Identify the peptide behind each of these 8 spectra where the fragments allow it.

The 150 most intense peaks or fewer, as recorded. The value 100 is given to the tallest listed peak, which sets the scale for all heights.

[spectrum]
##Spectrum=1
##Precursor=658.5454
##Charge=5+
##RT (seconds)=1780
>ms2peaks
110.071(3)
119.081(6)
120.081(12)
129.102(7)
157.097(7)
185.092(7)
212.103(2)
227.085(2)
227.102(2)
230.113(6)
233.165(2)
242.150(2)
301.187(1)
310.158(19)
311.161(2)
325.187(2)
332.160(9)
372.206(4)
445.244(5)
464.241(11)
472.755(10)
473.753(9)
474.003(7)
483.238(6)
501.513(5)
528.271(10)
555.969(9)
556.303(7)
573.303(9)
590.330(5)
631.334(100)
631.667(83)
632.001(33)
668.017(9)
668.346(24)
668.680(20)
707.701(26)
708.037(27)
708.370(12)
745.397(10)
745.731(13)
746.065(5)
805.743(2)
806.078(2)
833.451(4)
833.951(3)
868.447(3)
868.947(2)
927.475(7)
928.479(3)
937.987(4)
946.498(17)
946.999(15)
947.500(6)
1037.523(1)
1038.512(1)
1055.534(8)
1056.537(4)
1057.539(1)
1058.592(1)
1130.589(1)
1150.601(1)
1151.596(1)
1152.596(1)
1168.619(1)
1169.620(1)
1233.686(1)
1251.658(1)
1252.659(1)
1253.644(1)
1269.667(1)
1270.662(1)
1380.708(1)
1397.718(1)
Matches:
* SPFLQK(bio)QLTQPETHFGREPAAAISRPR 40%
Ions assigned: 833.45 y15(2+); 555.97 y15(3+); 946.50 y17(2+) +PE; 631.33 y17(3+); 707.70 y19(3+) +TQ; 745.40 y20(3+) +L; 185.09 b2 +SP; 332.16 b3 +F; 445.24 b4 +L; 573.30 b5 +Q; 927.48 b6 +K(bio); 464.24 b6(2+); 1055.53 b7 +Q; 528.27 b7(2+); 1168.62 b8 +L; 1269.67 b9 +T; 1397.72 b10 +Q; 937.99 y17-NH3(2+); 1037.52 b7-H2O; 1038.51 b7-NH3; 1150.60 b8-H2O; 1151.60 b8-NH3; 1251.66 b9-H2O; 1380.71 b10-NH3; 157.10 a2; 212.10 int. TQ-H2O; 227.10 int. PE; 230.11 int. TQ; 242.15 int. LQ; 483.24 int. QK(bio); 110.07 immonium H; 120.08 immonium F; 556.30 y15(3+) 13C; 631.67 y17(3+) 13C; 632.00 y17(3+) 13C2; 708.04 y19(3+) 13C; 708.37 y19(3+) 13C2; 745.73 y20(3+) 13C; 746.07 y20(3+) 13C2; 833.95 y15(2+) 13C; 928.48 b6 13C; 947.00 y17(2+) 13C; 947.50 y17(2+) 13C2; 1056.54 b7 13C; 1057.54 b7 13C2; 1152.60 b8-NH3 13C; 1169.62 b8 13C; 1252.66 b9-H2O 13C; 1270.66 b9 13C

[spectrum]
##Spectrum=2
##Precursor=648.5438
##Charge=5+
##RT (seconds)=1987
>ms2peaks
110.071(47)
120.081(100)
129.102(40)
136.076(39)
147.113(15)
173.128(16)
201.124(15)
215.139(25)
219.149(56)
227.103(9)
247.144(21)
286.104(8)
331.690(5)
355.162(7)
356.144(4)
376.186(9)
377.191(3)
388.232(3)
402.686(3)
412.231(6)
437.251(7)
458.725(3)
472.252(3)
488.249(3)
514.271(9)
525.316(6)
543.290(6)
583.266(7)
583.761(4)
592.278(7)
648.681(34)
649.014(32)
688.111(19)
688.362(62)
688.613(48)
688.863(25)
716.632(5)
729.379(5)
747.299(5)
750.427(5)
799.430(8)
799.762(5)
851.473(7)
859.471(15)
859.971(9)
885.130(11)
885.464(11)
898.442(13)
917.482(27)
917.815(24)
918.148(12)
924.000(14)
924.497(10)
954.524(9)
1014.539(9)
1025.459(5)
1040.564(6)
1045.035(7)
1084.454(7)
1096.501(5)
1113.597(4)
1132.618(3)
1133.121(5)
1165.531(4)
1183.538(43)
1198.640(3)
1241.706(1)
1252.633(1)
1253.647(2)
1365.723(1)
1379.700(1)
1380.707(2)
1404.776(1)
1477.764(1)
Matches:
* FVELPGAEMGKVTVRFPPEASGYLHIGHAK as its M+1 isotope 90%
Mods: none | Chemical formula: C149H229N39O40S | Calculated monoisotopic mass: 3236.6805 Da | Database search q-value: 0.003 | From protein: Bifunctional glutamate/proline--tRNA ligase (EPRS1, P07814) | Species: Homo sapiens
Ions assigned: 147.11 y1 +K; 412.23 y4 +GHA; 525.32 y5 +I; 331.69 y6(2+) +H; 388.23 y7(2+) +L; 1379.70 y13; 1132.62 y21(2+); 247.14 b2 +FV; 376.19 b3 +E; 129.10 y1-H2O; 201.12 y2-NH3; 1253.65 y23-H2O(2+); 799.43 b15-NH3(2+); 219.15 a2; 355.16 int. PGAE; 110.07 immonium H; 120.08 immonium F; 136.08 immonium Y; 377.19 b3 13C; 1133.12 y21(2+) 13C; 1380.71 y13 13C

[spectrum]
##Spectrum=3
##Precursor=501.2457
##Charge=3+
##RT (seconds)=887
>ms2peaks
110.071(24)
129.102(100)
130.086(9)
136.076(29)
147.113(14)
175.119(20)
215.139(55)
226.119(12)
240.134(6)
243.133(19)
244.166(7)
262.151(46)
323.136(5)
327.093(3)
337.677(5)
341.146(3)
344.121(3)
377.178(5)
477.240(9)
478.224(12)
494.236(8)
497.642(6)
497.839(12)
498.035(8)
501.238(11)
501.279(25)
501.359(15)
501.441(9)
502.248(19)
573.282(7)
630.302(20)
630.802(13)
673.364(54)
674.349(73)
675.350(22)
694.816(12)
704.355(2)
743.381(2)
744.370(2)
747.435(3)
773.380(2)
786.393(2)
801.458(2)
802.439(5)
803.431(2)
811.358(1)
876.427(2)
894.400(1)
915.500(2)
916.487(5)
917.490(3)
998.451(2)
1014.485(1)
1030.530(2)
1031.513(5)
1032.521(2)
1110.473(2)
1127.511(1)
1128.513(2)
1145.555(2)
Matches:
* LENNDNKPVTN(deam)SR 99%
Mods: deamidation on N11 | Chemical formula: C60H100N20O25 | Calculated monoisotopic mass: 1500.7168 Da | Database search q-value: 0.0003
Ions assigned: 175.12 y1 +R; 262.15 y2 +S; 377.18 y3 +N(deam); 478.22 y4 +T; 674.35 y6 +PV; 337.68 y6(2+); 802.44 y7 +K; 916.49 y8 +N; 1031.51 y9 +D; 1145.56 y10 +N; 573.28 y10(2+); 630.30 y11(2+) +N; 694.82 y12(2+) +E; 243.13 b2 +LE; 1014.49 y9-NH3; 811.36 b7-NH3; 215.14 a2; 344.12 int. NND; 630.80 y11(2+) 13C; 675.35 y6 13C; 917.49 y8 13C; 1032.52 y9 13C

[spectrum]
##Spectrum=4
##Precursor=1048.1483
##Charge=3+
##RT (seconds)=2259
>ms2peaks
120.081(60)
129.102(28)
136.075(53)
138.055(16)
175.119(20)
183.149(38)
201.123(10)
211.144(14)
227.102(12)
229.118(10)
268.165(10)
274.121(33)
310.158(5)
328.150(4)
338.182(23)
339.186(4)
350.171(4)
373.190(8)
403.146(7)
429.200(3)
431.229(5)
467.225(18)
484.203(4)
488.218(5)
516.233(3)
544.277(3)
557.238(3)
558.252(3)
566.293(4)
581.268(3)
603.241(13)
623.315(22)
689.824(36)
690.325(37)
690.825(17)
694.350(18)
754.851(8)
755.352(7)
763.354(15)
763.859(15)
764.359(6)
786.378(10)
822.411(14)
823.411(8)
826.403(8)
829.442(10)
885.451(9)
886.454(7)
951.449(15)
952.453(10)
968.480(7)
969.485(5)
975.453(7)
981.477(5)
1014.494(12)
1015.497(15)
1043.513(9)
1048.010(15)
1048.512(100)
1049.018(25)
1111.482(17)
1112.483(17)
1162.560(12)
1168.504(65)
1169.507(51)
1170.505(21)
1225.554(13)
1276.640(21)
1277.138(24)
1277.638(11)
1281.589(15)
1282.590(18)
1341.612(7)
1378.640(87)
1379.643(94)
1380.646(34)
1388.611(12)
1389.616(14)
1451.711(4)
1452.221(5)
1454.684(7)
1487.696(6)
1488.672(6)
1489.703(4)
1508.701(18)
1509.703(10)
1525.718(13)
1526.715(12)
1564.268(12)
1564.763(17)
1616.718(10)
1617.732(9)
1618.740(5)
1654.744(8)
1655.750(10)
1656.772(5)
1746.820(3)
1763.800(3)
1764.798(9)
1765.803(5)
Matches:
* LC(cam)VDDPKFYSYVEFPIGC(cam)EQAGVEYR as its M+1 isotope 99%
Mods: carbamidomethylation on C2 and carbamidomethylation on C18 | Chemical formula: C142H205N33O44S2 | Calculated monoisotopic mass: 3140.4260 Da | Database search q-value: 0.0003 | From protein: Plexin-A1 (PLXNA1, Q9UIW2) | Species: Homo sapiens
Ions assigned: 175.12 y1 +R; 338.18 y2 +Y; 467.23 y3 +E; 566.29 y4 +V; 623.32 y5 +G; 694.35 y6 +A; 822.41 y7 +Q; 951.45 y8 +E; 1111.48 y9 +C(cam); 1168.50 y10 +G; 1281.59 y11 +I; 1378.64 y12 +P; 689.82 y12(2+); 1525.72 y13 +F; 763.35 y13(2+); 1654.74 y14 +E; 274.12 b2 +LC(cam); 373.19 b3 +V; 488.22 b4 +D; 603.24 b5 +D; 975.45 b8 +PKF; 1225.55 b10 +YS; 1388.61 b11 +Y; 1487.70 b12 +V; 1616.72 b13 +E; 1763.80 b14 +F; 754.85 y13-NH3(2+); 183.15 int. PI-CO; 201.12 int. VE-CO; 211.14 int. PI; 229.12 int. VE; 268.17 int. PIG; 350.17 int. SYV; 557.24 int. PIGC(cam)E; 786.38 int. PKFYSY; 120.08 immonium F; 136.08 immonium Y; 339.19 y2 13C; 690.33 y12(2+) 13C; 690.83 y12(2+) 13C2; 755.35 y13-NH3(2+) 13C; 763.86 y13(2+) 13C; 764.36 y13(2+) 13C2; 823.41 y7 13C; 952.45 y8 13C; 1112.48 y9 13C; 1169.51 y10 13C; 1170.51 y10 13C2; 1282.59 y11 13C; 1379.64 y12 13C; 1380.65 y12 13C2; 1389.62 b11 13C; 1526.72 y13 13C; 1617.73 b13 13C; 1618.74 b13 13C2; 1655.75 y14 13C; 1764.80 b14 13C; 1765.80 b14 13C2

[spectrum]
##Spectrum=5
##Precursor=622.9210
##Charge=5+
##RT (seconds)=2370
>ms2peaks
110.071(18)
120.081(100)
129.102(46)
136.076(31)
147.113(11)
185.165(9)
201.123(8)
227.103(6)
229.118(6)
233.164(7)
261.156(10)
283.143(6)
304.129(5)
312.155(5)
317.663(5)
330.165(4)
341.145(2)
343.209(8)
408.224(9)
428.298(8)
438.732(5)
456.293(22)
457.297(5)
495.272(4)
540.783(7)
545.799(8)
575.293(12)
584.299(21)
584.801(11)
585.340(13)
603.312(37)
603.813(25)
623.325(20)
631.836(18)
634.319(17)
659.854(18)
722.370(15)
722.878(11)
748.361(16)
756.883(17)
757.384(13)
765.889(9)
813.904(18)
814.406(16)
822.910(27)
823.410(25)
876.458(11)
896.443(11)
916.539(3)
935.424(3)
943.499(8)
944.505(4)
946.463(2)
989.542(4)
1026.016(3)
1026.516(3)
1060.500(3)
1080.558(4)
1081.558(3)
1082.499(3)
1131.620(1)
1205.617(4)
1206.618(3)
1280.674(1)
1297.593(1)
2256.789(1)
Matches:
* RVSIEPNFHSLYSNFLDTLKNPEFNK as its M+1 isotope 99%
Mods: none | Chemical formula: C142H213N37O42 | Calculated monoisotopic mass: 3108.5669 Da | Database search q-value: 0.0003 | From protein: CCR4-NOT transcription complex subunit 1 (CNOT1, A5YKK6) | Species: Homo sapiens
Ions assigned: 147.11 y1 +K; 261.16 y2 +N; 408.22 y3 +F; 634.32 y5 +PE; 317.66 y5(2+); 748.36 y6 +N; 876.46 y7 +K; 438.73 y7(2+); 989.54 y8 +L; 495.27 y8(2+); 545.80 y9(2+) +T; 1205.62 y10 +D; 603.31 y10(2+); 659.85 y11(2+) +L; 343.21 b3 +RVS; 456.29 b4 +I; 585.34 b5 +E; 943.50 b8 +PNF; 1080.56 b9 +H; 540.78 b9(2+); 584.30 b10(2+) +S; 1280.67 b11 +L; 722.37 b12(2+) +Y; 765.89 b13(2+) +S; 822.91 b14(2+) +N; 896.44 b15(2+) +F; 129.10 y1-H2O; 120.08 b2-NH3(2+); 575.29 b10-H2O(2+); 631.84 b11-H2O(2+); 756.88 b13-H2O(2+); 813.90 b14-H2O(2+); 428.30 a4; 201.12 int. SI; 227.10 int. EP; 229.12 int. LD; 312.16 int. SIE-H2O; 330.17 int. SIE; 341.15 int. EPN; 110.07 immonium H; 136.08 immonium Y; 457.30 b4 13C; 584.80 b10(2+) 13C; 603.81 y10(2+) 13C; 722.88 b12(2+) 13C; 757.38 b13-H2O(2+) 13C; 814.41 b14-H2O(2+) 13C; 823.41 b14(2+) 13C; 944.51 b8 13C; 1081.56 b9 13C; 1206.62 y10 13C

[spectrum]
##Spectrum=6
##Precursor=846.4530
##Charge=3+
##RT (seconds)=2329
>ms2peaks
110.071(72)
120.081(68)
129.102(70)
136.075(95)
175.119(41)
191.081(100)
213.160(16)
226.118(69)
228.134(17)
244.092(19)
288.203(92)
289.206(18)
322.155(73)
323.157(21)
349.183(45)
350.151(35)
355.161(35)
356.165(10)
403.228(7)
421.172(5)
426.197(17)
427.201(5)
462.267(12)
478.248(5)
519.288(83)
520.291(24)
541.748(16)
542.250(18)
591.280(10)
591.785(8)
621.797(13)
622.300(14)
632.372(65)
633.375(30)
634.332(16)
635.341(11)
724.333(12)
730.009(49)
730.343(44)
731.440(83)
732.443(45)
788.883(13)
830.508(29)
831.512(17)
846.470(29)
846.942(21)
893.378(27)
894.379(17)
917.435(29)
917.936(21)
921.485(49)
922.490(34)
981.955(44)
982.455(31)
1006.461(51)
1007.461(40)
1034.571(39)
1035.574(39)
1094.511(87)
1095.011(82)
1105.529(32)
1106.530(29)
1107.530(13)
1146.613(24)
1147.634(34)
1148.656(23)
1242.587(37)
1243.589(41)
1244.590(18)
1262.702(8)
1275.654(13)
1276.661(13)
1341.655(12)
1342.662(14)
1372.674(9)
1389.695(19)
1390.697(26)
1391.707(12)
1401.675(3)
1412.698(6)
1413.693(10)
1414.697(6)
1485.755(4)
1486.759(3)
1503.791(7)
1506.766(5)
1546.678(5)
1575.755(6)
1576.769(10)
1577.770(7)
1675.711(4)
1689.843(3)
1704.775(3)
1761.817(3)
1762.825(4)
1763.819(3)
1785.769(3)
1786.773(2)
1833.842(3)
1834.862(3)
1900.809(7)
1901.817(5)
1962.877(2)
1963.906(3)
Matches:
* KMFAGVSSIILNEDNSVVLGISSR as its M+1 isotope 99%
Mods: none | Chemical formula: C110H186N30O36S | Calculated monoisotopic mass: 2535.3367 Da | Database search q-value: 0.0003 | From protein: Cytoplasmic dynein 1 heavy chain 1 (DYNC1H1, Q14204) | Species: Homo sapiens
Ions assigned: 175.12 y1 +R; 349.18 y3 +SS; 462.27 y4 +I; 519.29 y5 +G; 632.37 y6 +L; 731.44 y7 +V; 830.51 y8 +V; 1146.61 y11 +DNS; 1275.65 y12 +E; 1389.70 y13 +N; 478.25 b4; 634.33 b6 +GV; 921.49 b9 +SSI; 1034.57 b10 +I; 1372.67 y13-NH3; 1485.76 y14-NH3; 228.13 int. AGV; 350.15 int. MFA; 120.08 immonium F; 520.29 y5 13C; 633.38 y6 13C; 635.34 b6 13C; 732.44 y7 13C; 831.51 y8 13C; 922.49 b9 13C; 1035.57 b10 13C; 1276.66 y12 13C; 1390.70 y13 13C; 1391.71 y13 13C2; 1486.76 y14-NH3 13C

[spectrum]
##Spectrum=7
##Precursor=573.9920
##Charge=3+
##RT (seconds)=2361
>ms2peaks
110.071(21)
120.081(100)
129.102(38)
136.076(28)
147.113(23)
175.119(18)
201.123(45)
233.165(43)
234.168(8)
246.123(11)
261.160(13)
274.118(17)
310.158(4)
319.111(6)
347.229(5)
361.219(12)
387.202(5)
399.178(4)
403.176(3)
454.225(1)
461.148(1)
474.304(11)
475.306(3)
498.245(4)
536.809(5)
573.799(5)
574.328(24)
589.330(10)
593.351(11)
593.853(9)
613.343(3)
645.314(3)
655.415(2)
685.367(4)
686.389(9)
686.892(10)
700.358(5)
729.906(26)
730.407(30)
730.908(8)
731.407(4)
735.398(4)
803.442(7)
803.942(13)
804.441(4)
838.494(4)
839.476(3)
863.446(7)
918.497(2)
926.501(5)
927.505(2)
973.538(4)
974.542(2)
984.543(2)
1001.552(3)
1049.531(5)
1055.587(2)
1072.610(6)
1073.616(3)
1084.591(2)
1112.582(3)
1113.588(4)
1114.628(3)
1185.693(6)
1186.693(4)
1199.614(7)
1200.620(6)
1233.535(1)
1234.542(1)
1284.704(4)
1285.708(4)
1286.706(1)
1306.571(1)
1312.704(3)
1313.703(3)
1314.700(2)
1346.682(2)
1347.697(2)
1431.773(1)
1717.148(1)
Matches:
* LFSWLVNRINESIK as its M+1 isotope 99%
Mods: none | Chemical formula: C80H127N21O21 | Calculated monoisotopic mass: 1717.9515 Da | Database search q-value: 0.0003 | From protein: Unconventional myosin-Ib (MYO1B, O43795) | Species: Homo sapiens
Ions assigned: 147.11 y1 +K; 347.23 y3 +SI; 973.54 y8; 1072.61 y9 +V; 536.81 y9(2+); 1185.69 y10 +L; 593.35 y10(2+); 686.39 y11(2+) +W; 729.91 y12(2+) +S; 803.44 y13(2+) +F; 261.16 b2 +LF; 129.10 y1-H2O; 1055.59 y9-NH3; 613.34 b10-H2O(2+); 233.17 a2; 201.12 int. SI; 246.12 int. SW-CO; 274.12 int. SW; 387.20 int. SWL; 120.08 immonium F; 234.17 a2 13C; 593.85 y10(2+) 13C; 686.89 y11(2+) 13C; 730.41 y12(2+) 13C; 730.91 y12(2+) 13C2; 731.41 y12(2+) 13C3; 803.94 y13(2+) 13C; 804.44 y13(2+) 13C2; 974.54 y8 13C; 1073.62 y9 13C; 1186.69 y10 13C

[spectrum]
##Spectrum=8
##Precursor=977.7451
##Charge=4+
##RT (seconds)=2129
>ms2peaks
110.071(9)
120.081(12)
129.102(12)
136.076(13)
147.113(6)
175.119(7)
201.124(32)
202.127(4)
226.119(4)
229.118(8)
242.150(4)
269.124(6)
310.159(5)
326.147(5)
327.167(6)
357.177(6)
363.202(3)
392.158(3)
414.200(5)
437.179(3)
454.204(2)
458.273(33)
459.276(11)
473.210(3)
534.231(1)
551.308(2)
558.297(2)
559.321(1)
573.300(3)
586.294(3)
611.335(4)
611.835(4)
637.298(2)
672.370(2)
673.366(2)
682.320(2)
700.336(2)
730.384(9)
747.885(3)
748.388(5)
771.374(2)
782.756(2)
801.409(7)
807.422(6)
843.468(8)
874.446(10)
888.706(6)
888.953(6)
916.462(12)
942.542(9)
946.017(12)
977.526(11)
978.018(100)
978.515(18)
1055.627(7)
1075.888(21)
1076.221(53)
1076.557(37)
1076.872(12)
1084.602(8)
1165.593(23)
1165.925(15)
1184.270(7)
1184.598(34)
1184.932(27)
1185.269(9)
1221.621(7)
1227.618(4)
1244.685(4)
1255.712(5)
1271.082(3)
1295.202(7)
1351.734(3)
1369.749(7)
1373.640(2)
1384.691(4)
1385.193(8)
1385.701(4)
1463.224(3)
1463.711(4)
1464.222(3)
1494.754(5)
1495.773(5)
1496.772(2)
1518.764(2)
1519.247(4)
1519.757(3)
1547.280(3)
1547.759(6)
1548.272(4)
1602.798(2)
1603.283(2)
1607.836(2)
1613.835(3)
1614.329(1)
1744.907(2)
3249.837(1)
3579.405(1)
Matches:
* DIQGPGNPQC(cam)FSLRTEQGTVLIGSEHGLIEVDPVSR as its M+2 isotope 90%
Mods: carbamidomethylation on C10 | Chemical formula: C167H269N49O57S | Calculated monoisotopic mass: 3904.9378 Da | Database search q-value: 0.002 | From protein: Elongator complex protein 1 (ELP1, O95163) | Species: Homo sapiens
Ions assigned: 175.12 y1 +R; 458.27 y4 +PVS; 573.30 y5 +D; 672.37 y6 +V; 801.41 y7 +E; 1084.60 y10 +GLI; 611.34 y11(2+) +H; 1494.75 y14 +GSE; 747.89 y14(2+); 1607.84 y15 +I; 229.12 b2 +DI; 357.18 b3 +Q; 414.20 b4 +G; 682.32 b7 +PGN; 201.12 a2; 269.12 int. PGN; 326.15 int. GPGN; 110.07 immonium H; 120.08 immonium F; 202.13 a2 13C; 459.28 y4 13C; 611.84 y11(2+) 13C; 748.39 y14(2+) 13C

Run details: Source organism: Homo sapiens. The study asks how cells balance plasma membrane budding and late endosome fusion in extracellular vesicle release, following up a CRISPRa screen that identified MARCKSL1 as a regulator of CD63 surface display. These runs are gel bands from TurboID proximity biotinylation pull-downs used to find MARCKSL1 interaction partners in human cells. Digested with trypsin. Fragmentation technique: HCD.